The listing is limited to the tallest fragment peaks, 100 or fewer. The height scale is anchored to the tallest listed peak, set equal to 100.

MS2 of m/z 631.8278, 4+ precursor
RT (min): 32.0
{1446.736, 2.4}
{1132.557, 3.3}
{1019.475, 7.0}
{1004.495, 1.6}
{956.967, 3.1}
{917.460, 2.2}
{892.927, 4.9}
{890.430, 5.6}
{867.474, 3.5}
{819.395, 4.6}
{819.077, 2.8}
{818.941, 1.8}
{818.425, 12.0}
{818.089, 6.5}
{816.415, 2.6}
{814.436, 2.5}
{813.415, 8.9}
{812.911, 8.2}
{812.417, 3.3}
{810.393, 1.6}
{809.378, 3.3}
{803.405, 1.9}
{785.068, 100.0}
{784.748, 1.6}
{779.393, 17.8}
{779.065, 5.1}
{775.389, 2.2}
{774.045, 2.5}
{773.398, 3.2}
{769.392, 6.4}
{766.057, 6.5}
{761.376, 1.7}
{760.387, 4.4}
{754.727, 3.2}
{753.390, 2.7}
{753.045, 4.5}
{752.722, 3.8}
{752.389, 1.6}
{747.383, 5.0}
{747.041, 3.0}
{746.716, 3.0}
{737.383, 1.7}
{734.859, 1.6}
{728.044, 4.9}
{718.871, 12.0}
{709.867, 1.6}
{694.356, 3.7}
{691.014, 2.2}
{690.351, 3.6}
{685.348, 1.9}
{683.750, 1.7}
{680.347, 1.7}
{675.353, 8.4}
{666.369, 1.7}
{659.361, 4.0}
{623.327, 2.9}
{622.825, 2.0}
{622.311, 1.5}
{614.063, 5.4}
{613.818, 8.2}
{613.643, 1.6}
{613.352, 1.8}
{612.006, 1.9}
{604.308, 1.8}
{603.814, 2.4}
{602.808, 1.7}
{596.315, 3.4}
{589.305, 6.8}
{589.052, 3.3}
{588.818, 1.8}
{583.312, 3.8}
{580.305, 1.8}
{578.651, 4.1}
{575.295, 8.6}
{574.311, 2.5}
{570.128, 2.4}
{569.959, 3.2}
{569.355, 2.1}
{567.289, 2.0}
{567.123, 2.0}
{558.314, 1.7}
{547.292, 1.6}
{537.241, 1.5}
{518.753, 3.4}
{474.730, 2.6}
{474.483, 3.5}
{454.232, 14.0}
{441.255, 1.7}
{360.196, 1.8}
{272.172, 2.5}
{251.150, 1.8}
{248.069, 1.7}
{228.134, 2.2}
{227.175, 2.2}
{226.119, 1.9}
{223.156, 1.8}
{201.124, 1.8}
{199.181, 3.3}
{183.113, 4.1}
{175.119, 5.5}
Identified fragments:
183.113  internal-SL-H2O
199.181  internal-LL-CO
201.124  internal-SL
227.175  internal-LL
228.134  b(3)
248.069  internal-C[Carbamidomethyl]S
272.172  y(2)
441.255  internal-GNLR
454.232  y(7)++
518.753  y(8)++
558.314  y(4)-NH3
575.295  y(9)++
589.052  y(20)++++
589.305  y(20)++++ isotope
613.818  y(21)++++
614.063  y(21)++++ isotope
622.311  b(12)-H2O++
622.825  y(10)-H2O++
623.327  y(10)-NH3++
659.361  y(5)-NH3
675.353  y(11)++
690.351  y(17)+++
709.867  y(12)-H2O++
718.871  y(12)++
728.044  y(18)+++
760.387  y(13)-H2O++
766.057  y(19)+++
769.392  y(13)++
785.068  y(20)+++
812.911  y(14)++
813.415  y(14)++ isotope
818.089  y(21)+++
818.425  y(21)+++ isotope
819.395  y(6)-NH3
890.430  y(7)-NH3
892.927  y(15)++
956.967  y(16)++
1019.475  y(8)-NH3
1132.557  y(9)-NH3
ID: AVGNLRKC[Carbamidomethyl]STSSLLEAC[Carbamidomethyl]TFRRP with an M+1 precursor, 85%
Modifications: carbamidomethylation on C8 and carbamidomethylation on C17
Formula: C105H179N35O33S2
Theoretical neutral mass: 2522.2846 Da
Matched intensity: 63%
From protein: Serotransferrin (TF, P02787)
Location: 677-698
Organism: Homo sapiens
Measured neutral mass: 2523.282 Da (M+1 peak)
Stretches of unproven order: S12-L13, A16-R20, R21-P22

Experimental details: Sample source (organism): Homo sapiens. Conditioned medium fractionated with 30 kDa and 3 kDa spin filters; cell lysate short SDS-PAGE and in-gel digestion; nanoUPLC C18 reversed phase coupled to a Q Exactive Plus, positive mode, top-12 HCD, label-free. Sample details: strain: primary adipose-derived stem cells; medium: StemPro E8 serum- and albumin-free medium; time: 24 h preconditioning; method: nanoUPLC C18 reversed phase, Q Exactive Plus, positive mode, label-free. Fragmented using HCD.